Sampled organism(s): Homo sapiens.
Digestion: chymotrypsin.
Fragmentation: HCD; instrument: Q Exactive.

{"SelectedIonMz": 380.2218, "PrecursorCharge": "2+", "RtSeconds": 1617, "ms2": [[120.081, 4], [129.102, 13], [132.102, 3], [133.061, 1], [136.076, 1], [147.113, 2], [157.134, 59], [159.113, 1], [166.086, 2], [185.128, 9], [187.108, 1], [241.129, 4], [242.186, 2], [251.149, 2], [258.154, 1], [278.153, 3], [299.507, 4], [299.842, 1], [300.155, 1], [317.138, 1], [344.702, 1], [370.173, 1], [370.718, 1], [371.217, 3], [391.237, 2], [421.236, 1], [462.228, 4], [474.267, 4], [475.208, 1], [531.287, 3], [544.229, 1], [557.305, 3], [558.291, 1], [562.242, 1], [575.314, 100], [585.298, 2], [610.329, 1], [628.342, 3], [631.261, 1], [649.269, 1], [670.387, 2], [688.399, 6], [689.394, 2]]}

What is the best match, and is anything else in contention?
AITREGL 95%

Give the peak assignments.
132.102: y1
474.267: y4
575.314: y5
688.399: y6
344.702: y6++
185.128: b2
628.342: b6
300.155: y3-H2O
557.305: y5-H2O
558.291: y5-NH3
670.387: y6-H2O
610.329: b6-H2O
157.134: a2
371.217: prec-H2O++
258.154: internal TR

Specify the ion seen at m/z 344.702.
m/z 344.702 is due to y6++, that is, the last 6 residues (ITREGL), charge 2+.

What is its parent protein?
Small ribosomal subunit protein mS26 (MRPS26, Q9BYN8), residues 190 to 196 (not unique: other genes encoding it, 1).

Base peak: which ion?
The ion at m/z 575.314 is y5, corresponding to the last 5 residues (TREGL), charge 1+.

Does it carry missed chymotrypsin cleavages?
Zero missed sites.